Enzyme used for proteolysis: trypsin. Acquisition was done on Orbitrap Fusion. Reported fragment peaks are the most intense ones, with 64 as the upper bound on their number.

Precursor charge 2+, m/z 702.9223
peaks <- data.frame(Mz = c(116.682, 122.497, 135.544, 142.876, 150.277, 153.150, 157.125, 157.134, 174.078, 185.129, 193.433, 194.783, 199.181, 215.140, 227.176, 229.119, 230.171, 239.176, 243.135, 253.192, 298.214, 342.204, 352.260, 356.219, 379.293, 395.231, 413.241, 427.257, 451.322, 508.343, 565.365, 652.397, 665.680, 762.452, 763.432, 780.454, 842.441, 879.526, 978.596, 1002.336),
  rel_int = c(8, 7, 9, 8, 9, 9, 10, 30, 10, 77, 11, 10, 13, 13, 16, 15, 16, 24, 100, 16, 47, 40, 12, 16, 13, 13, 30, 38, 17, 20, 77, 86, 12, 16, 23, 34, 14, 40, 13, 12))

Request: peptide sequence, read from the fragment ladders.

At charge 2+, a precursor m/z of 702.9223 gives a neutral mass of 1403.830 Da.

y-ion ladder, read starting at the C-terminus, from H2O plus a proton (19.018):
y1 451.322: +432.304 = K(+304.21)
y2 508.343: +57.021 = G
y3 565.365: +57.022 = G
y4 652.397: +87.032 = S
y5 780.454: +128.057 = Q
y6 879.526: +99.072 = V
y7 978.596: +99.070 = V
From the last y ion up to MH+: 426.24 = a gap, left open

The b series is read from the N-terminus and starts from a proton (1.007):
b2 185.129: +184.122 = a gap, perhaps A + L/I
b3 298.214: +113.085 = L/I
b4 427.257: +129.043 = E

What the steps support is [gap 184.122]LEVVQSGGK[+304.2071]; they leave the rest open. L = Leu or Ile.

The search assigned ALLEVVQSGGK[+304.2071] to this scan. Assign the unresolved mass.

184.122 = AL (calculated 184.121)
Total: 1403.831 Da calculated, 1403.830 Da from the precursor.

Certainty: 99%
Annotated peaks:
157.134 a2
185.129 b2
199.181 internal LL-CO
215.140 internal LE-CO
227.176 internal LL
229.119 internal EV
243.135 internal LE
298.214 b3
342.204 internal LEV
356.219 internal LLE
427.257 b4
451.322 y1
508.343 y2
565.365 y3
652.397 y4
762.452 y5-H2O
763.432 y5-NH3
780.454 y5
879.526 y6
978.596 y7